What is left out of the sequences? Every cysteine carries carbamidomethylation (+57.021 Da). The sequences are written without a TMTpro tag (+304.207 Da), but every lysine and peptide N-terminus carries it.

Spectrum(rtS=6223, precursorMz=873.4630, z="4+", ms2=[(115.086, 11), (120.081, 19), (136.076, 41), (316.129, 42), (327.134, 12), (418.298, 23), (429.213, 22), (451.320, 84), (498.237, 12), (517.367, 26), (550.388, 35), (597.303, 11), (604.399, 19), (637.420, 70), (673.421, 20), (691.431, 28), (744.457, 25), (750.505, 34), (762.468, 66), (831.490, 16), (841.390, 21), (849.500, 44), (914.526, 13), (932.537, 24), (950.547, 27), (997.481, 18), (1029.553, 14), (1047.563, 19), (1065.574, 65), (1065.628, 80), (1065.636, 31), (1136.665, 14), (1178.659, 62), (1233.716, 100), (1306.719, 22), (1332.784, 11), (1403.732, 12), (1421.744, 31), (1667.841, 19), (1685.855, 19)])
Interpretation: IVSSASTDLQDYTYYFVPAPW[Dioxidation]LSVK - fairly high, 90%
Theoretical neutral mass: 3489.8205 Da | Matched intensity: 90% | Bonds covered: 20 of 24 | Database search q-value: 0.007 | Protein's organism: Rattus norvegicus | Measured neutral mass: 3489.823 Da | Order not shown by the fragments: Y12-T13, Y14-F16, P20-W21
Assignments:
m/z 451.320: y1
m/z 550.388: y2
m/z 637.420: y3
m/z 750.505: y4
m/z 1065.628: y6
m/z 1136.665: y7
m/z 1233.716: y8
m/z 1332.784: y9
m/z 418.298: b1
m/z 517.367: b2
m/z 604.399: b3
m/z 691.431: b4
m/z 762.468: b5
m/z 849.500: b6
m/z 950.547: b7
m/z 1065.574: b8
m/z 1178.659: b9
m/z 1306.719: b10
m/z 1421.744: b11
m/z 1685.855: b13
m/z 673.421: b4-H2O
m/z 744.457: b5-H2O
m/z 831.490: b6-H2O
m/z 932.537: b7-H2O
m/z 1047.563: b8-H2O
m/z 1403.732: b11-H2O
m/z 1667.841: b13-H2O
m/z 316.129: internal PW[Dioxidation]
m/z 327.134: internal YY
m/z 429.213: internal PW[Dioxidation]L
m/z 597.303: internal PAPW[Dioxidation]L
m/z 120.081: immonium F
m/z 136.076: immonium Y

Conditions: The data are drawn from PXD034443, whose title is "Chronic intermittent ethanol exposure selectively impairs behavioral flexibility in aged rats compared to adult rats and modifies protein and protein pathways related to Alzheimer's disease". The sample material stems from Rattus norvegicus. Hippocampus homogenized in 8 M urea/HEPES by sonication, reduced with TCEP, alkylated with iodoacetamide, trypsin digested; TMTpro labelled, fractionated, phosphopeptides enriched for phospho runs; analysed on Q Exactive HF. Sample conditions: material: hippocampus; time: young adult (8 weeks old at start); tmt mix: ethanol gavage and water gavage rats; fraction: 17. The proteins underwent trypsin digestion. The mass spectrometer was Q Exactive HF.